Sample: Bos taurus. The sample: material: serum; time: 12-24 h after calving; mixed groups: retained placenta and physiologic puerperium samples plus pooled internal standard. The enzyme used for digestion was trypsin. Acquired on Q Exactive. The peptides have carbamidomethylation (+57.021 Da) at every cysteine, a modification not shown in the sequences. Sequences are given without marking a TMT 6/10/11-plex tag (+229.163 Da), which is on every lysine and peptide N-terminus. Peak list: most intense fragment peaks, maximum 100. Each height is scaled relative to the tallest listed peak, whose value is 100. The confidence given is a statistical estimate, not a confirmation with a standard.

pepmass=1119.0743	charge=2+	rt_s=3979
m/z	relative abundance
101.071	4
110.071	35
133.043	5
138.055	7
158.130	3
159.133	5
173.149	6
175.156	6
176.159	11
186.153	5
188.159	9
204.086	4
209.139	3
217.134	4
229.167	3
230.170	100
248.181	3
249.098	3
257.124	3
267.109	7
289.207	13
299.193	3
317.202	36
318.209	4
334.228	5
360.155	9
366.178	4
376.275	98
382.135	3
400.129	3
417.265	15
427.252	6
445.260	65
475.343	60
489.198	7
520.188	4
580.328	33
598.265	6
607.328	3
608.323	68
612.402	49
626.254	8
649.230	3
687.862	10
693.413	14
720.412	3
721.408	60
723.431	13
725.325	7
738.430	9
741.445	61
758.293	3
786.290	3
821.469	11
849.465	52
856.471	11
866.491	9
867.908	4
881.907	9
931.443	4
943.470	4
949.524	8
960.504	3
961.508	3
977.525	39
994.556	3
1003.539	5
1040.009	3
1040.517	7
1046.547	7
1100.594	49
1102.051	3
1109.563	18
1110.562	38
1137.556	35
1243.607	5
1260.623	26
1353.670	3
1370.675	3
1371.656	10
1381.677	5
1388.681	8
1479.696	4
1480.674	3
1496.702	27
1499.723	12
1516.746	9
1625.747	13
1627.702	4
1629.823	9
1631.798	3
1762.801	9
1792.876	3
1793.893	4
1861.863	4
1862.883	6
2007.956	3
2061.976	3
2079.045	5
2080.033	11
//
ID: SQYLQQCPFDEHVK (prob. 99%)
Calculated monoisotopic mass: 2236.1352 Da
Explained intensity: 85%
Protein: Albumin (ALB, P02769)
Protein positions: 52-65
Taxon: Bos taurus
Stretches of unproven order: none
What each peak is: imm(Q) at 101.071; imm(H) at 110.071; imm(C(cam)) at 133.043; whole tag at 230.170; EH-18 internal at 249.098; QQ internal at 257.124; EH internal at 267.109; a1 at 289.207; b1 at 317.202; PFD internal at 360.155; EHV internal at 366.178; y1 at 376.275; DEH internal at 382.135; a2 at 417.265; b2-18 at 427.252; b2 at 445.260; y2 at 475.343; PFDE internal at 489.198; CPFD internal at 520.188; a3 at 580.328; b3 at 608.323; y3 at 612.402; PFDEH internal at 626.254; a4 at 693.413; b4 at 721.408; y4-18 at 723.431; PFDEHV internal at 725.325; y4 at 741.445; a5 at 821.469; b5 at 849.465; y5 at 856.471; b12^2+ at 881.907; b13^2+ at 931.443; a6 at 949.524; b6-17 at 960.504; b6 at 977.525; y6 at 1003.539; y7 at 1100.594; a7 at 1109.563; precursor-17^2+ at 1110.562; b7 at 1137.556; y8-17 at 1243.607; y8 at 1260.623; y9-18 at 1370.675; y9-17 at 1371.656; b9 at 1381.677; y9 at 1388.681; b10 at 1496.702; y10-17 at 1499.723; y10 at 1516.746; b11 at 1625.747; y11 at 1629.823; b12 at 1762.801; y12 at 1792.876; y12 isotope at 1793.893; b13 at 1861.863